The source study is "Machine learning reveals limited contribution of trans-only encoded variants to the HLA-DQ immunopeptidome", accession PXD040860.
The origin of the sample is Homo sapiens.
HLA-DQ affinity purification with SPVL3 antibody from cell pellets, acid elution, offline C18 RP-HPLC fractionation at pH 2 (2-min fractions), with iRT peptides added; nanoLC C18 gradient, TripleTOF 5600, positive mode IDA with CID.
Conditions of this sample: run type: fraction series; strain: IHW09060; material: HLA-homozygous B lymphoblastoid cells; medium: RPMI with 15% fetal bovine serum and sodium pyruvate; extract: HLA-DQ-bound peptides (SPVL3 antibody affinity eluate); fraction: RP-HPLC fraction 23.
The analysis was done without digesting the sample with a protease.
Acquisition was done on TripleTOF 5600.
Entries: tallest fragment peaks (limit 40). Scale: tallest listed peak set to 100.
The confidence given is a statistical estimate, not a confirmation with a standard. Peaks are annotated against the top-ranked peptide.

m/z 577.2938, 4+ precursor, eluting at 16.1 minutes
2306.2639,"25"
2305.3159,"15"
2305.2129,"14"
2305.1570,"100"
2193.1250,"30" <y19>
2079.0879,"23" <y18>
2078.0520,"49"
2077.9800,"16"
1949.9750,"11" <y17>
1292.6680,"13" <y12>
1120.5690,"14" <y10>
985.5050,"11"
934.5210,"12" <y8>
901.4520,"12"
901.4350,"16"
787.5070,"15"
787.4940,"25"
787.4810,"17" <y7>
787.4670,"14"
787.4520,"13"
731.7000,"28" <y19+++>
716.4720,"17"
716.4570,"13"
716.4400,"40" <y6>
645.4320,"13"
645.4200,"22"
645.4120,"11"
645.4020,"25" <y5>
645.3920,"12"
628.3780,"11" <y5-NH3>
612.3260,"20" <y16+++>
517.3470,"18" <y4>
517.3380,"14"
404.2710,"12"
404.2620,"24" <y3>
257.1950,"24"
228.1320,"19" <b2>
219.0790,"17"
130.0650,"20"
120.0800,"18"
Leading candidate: LNEDLRSWTAADM[+15.9949]AAQITKR
Probability correct: 99%
Modified residues: oxidation on M13; Intensity explained: 37%; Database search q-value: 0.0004; Measured neutral mass: 2305.146 Da; Residues the ladder does not order: L5-W8, T9-A10, A11-D12, T18-R20